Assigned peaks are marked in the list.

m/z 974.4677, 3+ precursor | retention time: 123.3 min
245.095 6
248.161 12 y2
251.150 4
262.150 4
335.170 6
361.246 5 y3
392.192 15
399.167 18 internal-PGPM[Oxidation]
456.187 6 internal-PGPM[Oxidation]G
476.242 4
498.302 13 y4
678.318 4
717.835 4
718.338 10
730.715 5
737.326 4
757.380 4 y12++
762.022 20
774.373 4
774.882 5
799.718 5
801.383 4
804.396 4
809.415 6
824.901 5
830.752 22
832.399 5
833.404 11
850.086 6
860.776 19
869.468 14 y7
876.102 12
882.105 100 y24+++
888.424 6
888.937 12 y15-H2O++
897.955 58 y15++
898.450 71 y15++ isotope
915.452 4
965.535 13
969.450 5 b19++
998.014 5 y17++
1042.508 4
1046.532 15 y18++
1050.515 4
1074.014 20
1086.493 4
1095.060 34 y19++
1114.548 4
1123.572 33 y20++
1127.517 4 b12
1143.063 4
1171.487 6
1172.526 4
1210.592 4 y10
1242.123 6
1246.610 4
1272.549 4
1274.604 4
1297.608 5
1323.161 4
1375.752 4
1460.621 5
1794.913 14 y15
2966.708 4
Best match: GGYPGPM[Oxidation]GPPSIPPSFRPEDELEHLTK (confidence 65%); alternatively GGYP[Oxidation]GPMGPPSIPPSFRPEDELEHLTK (confidence 25%)

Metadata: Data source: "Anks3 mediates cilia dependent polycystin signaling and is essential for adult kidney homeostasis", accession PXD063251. The biological material was derived from Mus musculus. Sample conditions: strain: Pkd1 flox/flox; Pax8rtTA; TetOCre; material: primary kidney cell culture; extract: anti-Anks3 immunoprecipitate, 75 kDa gel band. Peptides were generated by digestion with trypsin. For these measurements the instrument was Q Exactive Plus.